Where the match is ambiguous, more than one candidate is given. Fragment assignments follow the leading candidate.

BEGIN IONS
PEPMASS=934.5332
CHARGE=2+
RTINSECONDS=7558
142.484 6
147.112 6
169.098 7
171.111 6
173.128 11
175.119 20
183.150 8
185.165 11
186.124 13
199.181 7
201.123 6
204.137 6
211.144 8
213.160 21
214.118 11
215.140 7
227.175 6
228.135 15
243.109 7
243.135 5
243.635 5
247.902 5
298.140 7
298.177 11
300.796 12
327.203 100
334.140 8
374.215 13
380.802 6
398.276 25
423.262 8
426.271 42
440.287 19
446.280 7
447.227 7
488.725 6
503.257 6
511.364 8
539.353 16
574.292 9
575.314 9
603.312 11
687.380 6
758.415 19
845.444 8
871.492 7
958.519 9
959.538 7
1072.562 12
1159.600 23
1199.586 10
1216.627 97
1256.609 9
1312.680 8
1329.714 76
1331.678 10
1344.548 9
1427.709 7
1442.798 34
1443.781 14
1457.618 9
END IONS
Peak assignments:
m/z 327.203: b3
m/z 1216.627: y12
m/z 1329.714: y13
m/z 426.271: b4
m/z 1442.798: y14
m/z 398.276: a4
m/z 1159.600: y11
m/z 213.160: b2
m/z 175.119: y1
m/z 440.287: int(LNVI)
m/z 758.415: y7
m/z 539.353: b5
m/z 228.135: int(LN)
m/z 374.215: y3
m/z 186.124: int(NV-CO)
m/z 1072.562: y10
m/z 185.165: a2
m/z 173.128: int(SL-CO)
m/z 214.118: int(NV)
m/z 1199.586: y12-NH3
m/z 958.519: y9
m/z 574.292: y5
m/z 1312.680: y13-NH3
m/z 199.181: int(II-CO)
m/z 871.492: y8
m/z 227.175: int(II)
m/z 503.257: y4
m/z 201.123: int(SL)
m/z 171.111: int(IG)
m/z 687.380: y6
Possible identities:
1. VLNVIIGSNSLALAEAQR, probability 99%
Mods: none
Molecular formula: C81H142N24O26
Error: -0.5 ppm
Share of listed intensity explained: 73%
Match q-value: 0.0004
Cleavage: one end was not made by the enzyme

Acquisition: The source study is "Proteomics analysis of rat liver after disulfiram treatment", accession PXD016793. In terms of species, the sample is from Rattus norvegicus. The sample: strain: Sprague-Dawley; material: liver; treatment: none (standard diet alone); dose: 0 mg/kg body weight; medium: standard diet; time: 12 weeks. Proteins were proteolysed with trypsin. Setup: Q Exactive, HCD.